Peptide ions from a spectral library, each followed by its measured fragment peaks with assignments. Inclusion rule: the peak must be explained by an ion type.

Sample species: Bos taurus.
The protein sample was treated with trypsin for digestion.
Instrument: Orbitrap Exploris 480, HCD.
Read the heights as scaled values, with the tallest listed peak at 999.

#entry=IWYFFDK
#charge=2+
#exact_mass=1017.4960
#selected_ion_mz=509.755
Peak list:
mz 120.081; rel 999; assignment immonium F
mz 719.340; rel 991; assignment y5
mz 409.208; rel 901; assignment y3
mz 262.140; rel 678; assignment y2
mz 556.276; rel 657; assignment y4
mz 129.102; rel 655; assignment y1-H2O
mz 272.176; rel 612; assignment a2
mz 159.091; rel 602; assignment immonium W
mz 283.144; rel 535; assignment int. YF-CO
mz 147.113; rel 484; assignment y1
mz 311.139; rel 455; assignment int. YF
mz 136.076; rel 416; assignment immonium Y
mz 905.419; rel 382; assignment y6
mz 350.150; rel 292; assignment int. WY
mz 130.086; rel 281; assignment y1-NH3
mz 300.171; rel 256; assignment b2
mz 322.155; rel 254; assignment int. WY-CO
mz 410.171; rel 150; assignment int. FFD
mz 497.219; rel 137; assignment int. WYF
mz 573.236; rel 102; assignment int. YFFD
mz 267.149; rel 99; assignment int. FF-CO
mz 263.103; rel 96; assignment int. FD
mz 244.129; rel 87; assignment y2-H2O
mz 458.207; rel 82; assignment int. YFF
mz 235.108; rel 73; assignment int. FD-CO
mz 295.144; rel 62; assignment int. FF
mz 444.700; rel 61; assignment y6-NH3++
Chance of being right: 99%

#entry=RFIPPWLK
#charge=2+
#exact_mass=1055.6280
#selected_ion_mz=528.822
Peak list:
mz 129.102; rel 999; assignment y1-H2O
mz 417.261; rel 911; assignment b3
mz 797.446; rel 853; assignment b6
mz 769.451; rel 665; assignment a6
mz 147.113; rel 659; assignment y1
mz 257.660; rel 521; assignment b4++
mz 130.086; rel 502; assignment y1-NH3
mz 882.535; rel 422; assignment a7
mz 120.081; rel 323; assignment immonium F
mz 260.197; rel 247; assignment y2
mz 910.530; rel 240; assignment b7
mz 640.383; rel 187; assignment y5
mz 159.092; rel 141; assignment immonium W
mz 389.267; rel 134; assignment a3
mz 306.187; rel 111; assignment b5++
mz 400.230; rel 72; assignment b3-NH3
mz 514.309; rel 72; assignment b4
mz 242.185; rel 71; assignment y2-H2O
Chance of being right: 95%

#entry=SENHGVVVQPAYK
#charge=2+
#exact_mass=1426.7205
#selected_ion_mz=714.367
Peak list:
mz 478.266; rel 999; assignment y4
mz 136.076; rel 635; assignment immonium Y
mz 129.102; rel 619; assignment y1-H2O
mz 310.176; rel 575; assignment y2
mz 950.469; rel 567; assignment b9
mz 110.071; rel 560; assignment immonium H
mz 960.550; rel 517; assignment y9
mz 723.342; rel 433; assignment b7
mz 624.274; rel 408; assignment b6
mz 147.113; rel 400; assignment y1
mz 822.410; rel 388; assignment b8
mz 440.189; rel 268; assignment a4
mz 549.308; rel 250; assignment y10++
mz 589.303; rel 221; assignment y5-NH3
mz 525.204; rel 215; assignment b5
mz 705.853; rel 205; assignment prec-NH3++
mz 130.086; rel 203; assignment y1-NH3
mz 1118.560; rel 187; assignment b11
mz 804.467; rel 183; assignment y7
mz 606.328; rel 177; assignment y5
mz 468.184; rel 165; assignment b4
mz 596.276; rel 148; assignment a6
mz 475.738; rel 119; assignment b9++
mz 705.399; rel 118; assignment y6
Chance of being right: 99%

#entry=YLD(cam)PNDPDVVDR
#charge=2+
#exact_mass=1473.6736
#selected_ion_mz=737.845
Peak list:
mz 700.362; rel 999; assignment y6
mz 1026.485; rel 940; assignment y9
mz 249.160; rel 698; assignment a2
mz 136.076; rel 494; assignment immonium Y
mz 277.155; rel 345; assignment b2
mz 449.203; rel 277; assignment b3
mz 1198.534; rel 255; assignment y10
mz 175.119; rel 250; assignment y1
mz 488.282; rel 181; assignment y4
mz 513.746; rel 159; assignment y9++
mz 929.431; rel 140; assignment y8
mz 599.770; rel 131; assignment y10++
mz 815.390; rel 130; assignment y7
mz 499.178; rel 96; assignment int. D(cam)PND
mz 327.130; rel 85; assignment int. PND
mz 286.139; rel 81; assignment int. LD(cam)
mz 389.214; rel 79; assignment y3
mz 212.103; rel 65; assignment int. PN
mz 290.146; rel 56; assignment y2
mz 242.113; rel 52; assignment int. D(cam)P-CO
mz 270.108; rel 48; assignment int. D(cam)P
mz 350.685; rel 44; assignment y6++
mz 1009.458; rel 39; assignment y9-NH3
mz 591.257; rel 38; assignment y10-NH3++
mz 603.309; rel 37; assignment y5
mz 1181.509; rel 33; assignment y10-NH3
mz 912.408; rel 32; assignment y8-NH3
mz 384.152; rel 26; assignment int. D(cam)PN
mz 258.145; rel 25; assignment int. LD(cam)-CO
mz 683.336; rel 21; assignment y6-NH3
Chance of being right: 90%